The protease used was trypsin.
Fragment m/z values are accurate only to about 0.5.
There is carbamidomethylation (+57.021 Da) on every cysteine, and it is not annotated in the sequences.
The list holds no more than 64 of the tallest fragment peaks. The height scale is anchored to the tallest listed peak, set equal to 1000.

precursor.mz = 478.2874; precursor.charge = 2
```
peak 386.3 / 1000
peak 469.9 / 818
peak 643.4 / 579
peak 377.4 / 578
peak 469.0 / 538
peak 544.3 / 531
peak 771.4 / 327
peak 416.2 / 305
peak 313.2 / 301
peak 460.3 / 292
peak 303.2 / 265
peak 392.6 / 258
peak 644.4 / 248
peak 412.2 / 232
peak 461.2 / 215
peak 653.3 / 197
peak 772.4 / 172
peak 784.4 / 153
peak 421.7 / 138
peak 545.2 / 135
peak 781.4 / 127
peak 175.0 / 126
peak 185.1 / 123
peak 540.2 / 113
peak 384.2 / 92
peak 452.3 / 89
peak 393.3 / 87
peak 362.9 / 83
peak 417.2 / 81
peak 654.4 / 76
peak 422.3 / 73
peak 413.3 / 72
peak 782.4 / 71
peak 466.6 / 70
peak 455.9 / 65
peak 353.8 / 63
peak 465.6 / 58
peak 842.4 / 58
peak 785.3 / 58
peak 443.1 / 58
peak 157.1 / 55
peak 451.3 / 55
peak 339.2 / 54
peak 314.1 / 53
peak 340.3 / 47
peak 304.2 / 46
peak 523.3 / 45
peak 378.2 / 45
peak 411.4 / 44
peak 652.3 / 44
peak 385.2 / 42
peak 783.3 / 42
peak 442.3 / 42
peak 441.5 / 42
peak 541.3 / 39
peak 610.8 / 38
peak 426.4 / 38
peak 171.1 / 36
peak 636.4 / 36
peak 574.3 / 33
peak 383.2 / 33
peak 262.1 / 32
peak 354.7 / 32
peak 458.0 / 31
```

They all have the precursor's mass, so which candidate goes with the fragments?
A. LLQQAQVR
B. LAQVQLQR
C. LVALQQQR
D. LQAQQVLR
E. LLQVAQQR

Answer: B

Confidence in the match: 0.99
Fragment ions: 175.0: y(1), 303.2: y(2), 416.2: y(3), 544.3: y(4), 643.4: y(5), 771.4: y(6), 386.3: y(6)^2, 842.4: y(7), 421.7: y(7)^2, 185.1: b(2), 313.2: b(3), 412.2: b(4), 540.2: b(5), 653.3: b(6), 781.4: b(7), 523.3: b(5)-17, 636.4: b(6)-17, 469.0: precursor-18^2, 413.3: b(4)+i, 417.2: y(3)+i, 541.3: b(5)+i, 545.2: y(4)+i, 644.4: y(5)+i, 654.4: b(6)+i, 772.4: y(6)+i, 782.4: b(7)+i